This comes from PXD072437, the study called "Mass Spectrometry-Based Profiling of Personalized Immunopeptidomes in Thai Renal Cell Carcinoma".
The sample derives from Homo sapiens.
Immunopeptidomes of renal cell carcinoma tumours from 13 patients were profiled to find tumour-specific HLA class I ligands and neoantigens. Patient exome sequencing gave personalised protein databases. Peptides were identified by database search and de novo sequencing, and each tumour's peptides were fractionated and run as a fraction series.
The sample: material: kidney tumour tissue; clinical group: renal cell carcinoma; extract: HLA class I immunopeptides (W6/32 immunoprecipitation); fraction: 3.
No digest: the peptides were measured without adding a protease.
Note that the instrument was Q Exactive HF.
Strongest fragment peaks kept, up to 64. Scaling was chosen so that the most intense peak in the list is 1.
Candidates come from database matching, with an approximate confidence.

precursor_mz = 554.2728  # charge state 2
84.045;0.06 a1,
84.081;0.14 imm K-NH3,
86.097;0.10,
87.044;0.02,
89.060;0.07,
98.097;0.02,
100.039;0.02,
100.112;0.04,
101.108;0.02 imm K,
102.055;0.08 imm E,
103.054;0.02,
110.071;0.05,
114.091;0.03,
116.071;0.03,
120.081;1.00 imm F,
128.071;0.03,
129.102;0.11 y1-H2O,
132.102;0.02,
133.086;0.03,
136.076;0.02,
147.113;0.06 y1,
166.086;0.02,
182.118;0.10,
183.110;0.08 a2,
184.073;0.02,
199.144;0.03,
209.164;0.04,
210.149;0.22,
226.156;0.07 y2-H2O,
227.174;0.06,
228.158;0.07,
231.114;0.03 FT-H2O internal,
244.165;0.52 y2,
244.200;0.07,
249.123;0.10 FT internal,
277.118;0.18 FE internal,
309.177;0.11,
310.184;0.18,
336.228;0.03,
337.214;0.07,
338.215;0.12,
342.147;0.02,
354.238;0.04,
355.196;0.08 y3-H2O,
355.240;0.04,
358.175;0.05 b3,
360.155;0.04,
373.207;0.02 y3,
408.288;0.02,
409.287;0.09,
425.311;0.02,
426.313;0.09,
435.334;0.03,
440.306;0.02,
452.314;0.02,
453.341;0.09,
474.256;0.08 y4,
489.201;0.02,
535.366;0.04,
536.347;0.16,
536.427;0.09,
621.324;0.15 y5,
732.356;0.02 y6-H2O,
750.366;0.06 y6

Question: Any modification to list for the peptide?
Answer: Yes, cyclisation to pyroglutamate on the N-terminus.

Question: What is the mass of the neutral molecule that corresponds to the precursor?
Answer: Result 1106.531 Da; calc: (m/z − 1.00728) × 2.

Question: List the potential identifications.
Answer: [-17.0265]-QVFEFTEPK
Probability: 99%

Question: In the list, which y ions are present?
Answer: y1, y2, y3, y4, y5 and y6.

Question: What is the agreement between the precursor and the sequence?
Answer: We calculate m/z 554.2715, so the error is +2.4 ppm.